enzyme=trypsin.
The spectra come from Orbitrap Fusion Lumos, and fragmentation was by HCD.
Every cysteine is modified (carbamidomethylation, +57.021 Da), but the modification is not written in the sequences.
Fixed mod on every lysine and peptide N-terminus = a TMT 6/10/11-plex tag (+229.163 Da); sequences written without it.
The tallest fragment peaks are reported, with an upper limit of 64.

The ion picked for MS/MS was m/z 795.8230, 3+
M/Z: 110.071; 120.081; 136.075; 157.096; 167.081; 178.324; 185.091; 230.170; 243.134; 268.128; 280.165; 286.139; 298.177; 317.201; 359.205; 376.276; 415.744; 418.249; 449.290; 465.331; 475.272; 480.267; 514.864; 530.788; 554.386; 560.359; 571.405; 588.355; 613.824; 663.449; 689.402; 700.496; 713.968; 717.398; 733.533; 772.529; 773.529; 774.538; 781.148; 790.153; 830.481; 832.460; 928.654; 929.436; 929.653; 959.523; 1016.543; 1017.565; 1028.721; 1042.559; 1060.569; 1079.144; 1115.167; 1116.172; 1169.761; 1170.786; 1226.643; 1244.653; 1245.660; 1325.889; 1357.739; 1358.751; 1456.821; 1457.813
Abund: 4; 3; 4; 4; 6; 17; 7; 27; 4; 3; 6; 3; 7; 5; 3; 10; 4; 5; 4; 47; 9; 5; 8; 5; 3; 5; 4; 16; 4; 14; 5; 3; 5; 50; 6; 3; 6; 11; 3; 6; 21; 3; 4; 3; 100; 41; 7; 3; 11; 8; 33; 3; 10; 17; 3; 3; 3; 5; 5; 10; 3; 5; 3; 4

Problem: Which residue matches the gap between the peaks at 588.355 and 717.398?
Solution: Taking the difference yields 129.043, in agreement with glutamate (E), residue mass 129.043.

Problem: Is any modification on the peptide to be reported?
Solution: No, there is none to report.

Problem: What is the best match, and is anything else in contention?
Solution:
  STGLELETPSLVPVKK (99%)

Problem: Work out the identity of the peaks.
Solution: internal PS-28 at 157.096, internal PS-18 at 167.081, internal PS at 185.091, cleaved tag at 230.170, internal LE at 243.134, internal TPS-18 at 268.128, internal PSL-18 at 280.165, internal TPS at 286.139, internal PSL at 298.177, b1 at 317.201, y1 at 376.276, b2 at 418.249, y4^2 at 465.331, b3 at 475.272, y5^2 at 514.864, internal PVK at 554.386, a4 at 560.359, y6^2 at 571.405, b4 at 588.355, y8^2 at 663.449, a5 at 689.402, y9^2 at 713.968, b5 at 717.398, y2 at 733.533, precursor-17^3 at 790.153, b6 at 830.481, y4 at 929.653, b7 at 959.523, y5 at 1028.721, b8-18 at 1042.559, b8 at 1060.569, b10-18 at 1226.643, b10 at 1244.653, b10 isotope at 1245.660, y8 at 1325.889, b11 at 1357.739, b11 isotope at 1358.751

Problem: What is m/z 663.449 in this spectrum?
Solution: The peak at m/z 663.449 is assigned to y8^2, which represents the last 8 residues (PSLVPVKK), charge 2+.